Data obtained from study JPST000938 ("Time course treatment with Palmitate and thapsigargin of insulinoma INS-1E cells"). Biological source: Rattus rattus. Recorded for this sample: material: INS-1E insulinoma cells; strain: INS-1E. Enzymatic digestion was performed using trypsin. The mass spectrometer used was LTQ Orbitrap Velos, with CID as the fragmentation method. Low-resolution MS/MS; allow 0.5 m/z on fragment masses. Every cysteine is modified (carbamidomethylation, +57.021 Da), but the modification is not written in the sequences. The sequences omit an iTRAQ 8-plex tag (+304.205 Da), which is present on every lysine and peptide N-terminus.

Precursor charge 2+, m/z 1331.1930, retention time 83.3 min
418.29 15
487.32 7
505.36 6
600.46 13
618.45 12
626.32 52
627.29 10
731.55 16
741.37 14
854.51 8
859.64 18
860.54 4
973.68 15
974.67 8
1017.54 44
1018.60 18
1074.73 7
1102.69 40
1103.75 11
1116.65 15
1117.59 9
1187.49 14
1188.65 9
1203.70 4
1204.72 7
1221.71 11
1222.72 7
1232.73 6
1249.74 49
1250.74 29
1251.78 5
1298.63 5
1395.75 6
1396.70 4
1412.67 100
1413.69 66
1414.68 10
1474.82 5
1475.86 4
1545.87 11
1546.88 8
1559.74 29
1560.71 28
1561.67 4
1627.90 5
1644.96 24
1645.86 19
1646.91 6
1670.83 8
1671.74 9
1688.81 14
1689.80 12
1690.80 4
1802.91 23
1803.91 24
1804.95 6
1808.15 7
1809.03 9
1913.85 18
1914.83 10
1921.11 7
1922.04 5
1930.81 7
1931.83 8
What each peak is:
418.29: b1
487.32: b2-18
505.36: b2
600.46: b3-18
618.45: b3
626.32: y5
627.29: y5 M+1
731.55: b4
741.37: y6
854.51: y7
859.64: b5
860.54: b5 M+1
973.68: b6
974.67: b6 M+1
1017.54: y8
1018.60: y8 M+1
1074.73: a7
1102.69: b7
1103.75: b7 M+1
1116.65: y9
1117.59: y9 M+1
1187.49: y10
1188.65: y10 M+1
1221.71: a8
1232.73: b8-17
1249.74: b8
1250.74: b8 M+1
1298.63: y11-17
1395.75: y12-17
1396.70: y12-17 M+1
1412.67: y12
1413.69: y12 M+1
1474.82: b10
1475.86: b10 M+1
1545.87: b11
1546.88: b11 M+1
1559.74: y13
1560.71: y13 M+1
1627.90: b12-17
1644.96: b12
1645.86: b12 M+1
1670.83: y14-18
1671.74: y14-17
1688.81: y14
1689.80: y14 M+1
1802.91: y15
1803.91: y15 M+1
1808.15: b13
1809.03: b13 M+1
1913.85: y16-17
1914.83: y16-17 M+1
1921.11: b14
1922.04: b14 M+1
1930.81: y16
1931.83: y16 M+1
Match: ISLLQNEFPQAVYIDSYNSR (0.99)
Modified residues: only the fixed ones
Chemical formula: C113[13C]7H185N30[15N]O37
Precursor mass error: -1.4 ppm
Share of listed intensity explained: 95%
From protein: NADH dehydrogenase [ubiquinone] 1 alpha subcomplex assembly factor 3 (Ndufaf3, O08776)
Precursor neutral mass: 2660.371 Da
Residues the ladder does not order: P9-Q10, S16-R20